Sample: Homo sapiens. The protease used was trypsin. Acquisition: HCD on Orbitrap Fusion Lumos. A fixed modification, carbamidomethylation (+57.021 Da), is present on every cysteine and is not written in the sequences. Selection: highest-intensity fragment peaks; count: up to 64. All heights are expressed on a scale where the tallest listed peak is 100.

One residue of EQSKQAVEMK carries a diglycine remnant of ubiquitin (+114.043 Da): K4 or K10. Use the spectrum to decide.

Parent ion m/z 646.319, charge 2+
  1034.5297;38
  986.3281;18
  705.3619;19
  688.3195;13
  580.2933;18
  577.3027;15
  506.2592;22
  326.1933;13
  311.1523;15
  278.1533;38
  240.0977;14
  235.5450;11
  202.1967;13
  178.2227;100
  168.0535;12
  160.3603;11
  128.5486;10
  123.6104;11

The site that agrees with y2+ at 278.1533, y4+ at 506.2592 and y6+ at 705.3619 is K4 and not K10. It is on K4, making the peptide EQSK(+114.04)QAVEMK.

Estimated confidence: very high
Ions assigned:
- b2-H2O+, 240.0977
- y2+, 278.1533
- y4+, 506.2592
- y5+, 577.3027
- y6+, 705.3619
- y8+, 1034.5297